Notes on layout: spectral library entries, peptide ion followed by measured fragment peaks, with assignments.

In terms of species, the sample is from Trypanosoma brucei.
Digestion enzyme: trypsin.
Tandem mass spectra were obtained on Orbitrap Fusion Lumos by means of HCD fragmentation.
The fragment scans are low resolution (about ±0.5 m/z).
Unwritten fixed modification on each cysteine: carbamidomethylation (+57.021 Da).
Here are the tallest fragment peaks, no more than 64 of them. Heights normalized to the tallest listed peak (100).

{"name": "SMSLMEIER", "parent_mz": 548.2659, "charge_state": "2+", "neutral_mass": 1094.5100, "ms2": {"104.24": [5, "imm. M"], "120.16": 5, "133.16": 2, "143.10": 91, "144.07": 5, "155.14": 2, "158.16": [2, "y1-17"], "171.12": 3, "173.15": 16, "175.16": [26, "y1"], "176.15": 2, "191.14": [63, "a2"], "192.11": 4, "201.14": [8, "b2-18"], "203.13": 2, "207.21": 2, "215.17": 2, "217.16": 3, "219.14": [27, "b2"], "220.18": 2, "233.17": 3, "243.18": 4, "261.08": 9, "269.20": 4, "270.15": 4, "287.21": [8, "y2-17"], "288.15": [22, "b3-18"], "289.16": 3, "304.19": [6, "y2"], "306.14": [13, "b3"], "314.22": 3, "318.23": 3, "332.20": 4, "336.22": 2, "373.22": 5, "374.21": 5, "385.18": 2, "400.23": [5, "y3-17"], "401.24": 5, "402.21": 2, "417.29": [18, "y3"], "418.21": [4, "y3 iso1"], "419.22": 2, "430.33": 2, "443.26": 2, "461.22": 7, "484.26": 2, "502.28": 2, "503.29": 2, "512.25": 2, "528.32": [4, "y4-18"], "529.27": 3, "530.29": 5, "660.35": [2, "y5-17"], "677.39": [58, "y5"], "678.39": [19, "y5 iso1"], "790.45": [23, "y6"], "791.46": [10, "y6 iso1"], "859.48": [4, "y7-18"], "860.53": [5, "y7-17"], "877.51": [100, "y7"], "878.46": [43, "y7 iso1"], "879.39": 3, "887.52": 2}}
Conf.: confident

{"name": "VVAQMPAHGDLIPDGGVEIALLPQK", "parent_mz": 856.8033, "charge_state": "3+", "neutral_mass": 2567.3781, "ms2": {"159.09": 12, "171.15": [36, "a2"], "185.15": 15, "199.18": [32, "b2"], "200.19": 11, "213.16": 18, "226.16": 25, "267.16": 10, "270.18": [19, "b3"], "327.22": 24, "372.26": [100, "y3"], "373.23": [22, "y3 iso1"], "398.30": [27, "b4"], "426.24": 20, "427.26": 12, "478.22": 10, "485.30": [28, "y4"], "503.54": 10, "537.45": 12, "555.29": 24, "560.29": [12, "b11^2+"], "591.34": 22, "598.47": [16, "y5"], "640.40": 12, "668.61": 25, "669.52": [45, "y6"], "670.47": [12, "y6 iso1"], "704.43": 19, "722.36": 10, "739.42": 28, "740.34": 14, "782.59": [18, "y7"], "808.37": 12, "834.55": [17, "b8"], "835.44": 13, "839.47": [12, "y16^2+"], "852.55": 22, "853.52": 10, "905.10": 11, "911.63": [18, "y8"], "912.64": [12, "y8 iso1"], "921.47": 19, "937.70": 11, "965.65": 17, "1000.85": 10, "1006.59": [28, "b10"], "1007.53": [17, "b10 iso1"], "1020.65": [10, "y20^2+"], "1034.56": 13, "1035.50": 10, "1091.63": [13, "a11"], "1119.67": [55, "b11"], "1120.63": [39, "b11 iso1"], "1121.66": 10, "1124.77": [16, "y11"], "1125.80": [13, "y11 iso1"], "1204.74": 15, "1232.75": [61, "b12"], "1233.74": [42, "b12 iso1"], "1234.67": 18, "1239.78": [13, "y12"], "1336.85": [41, "y13"], "1337.84": [23, "y13 iso1"], "1338.82": 10}}
Conf.: confident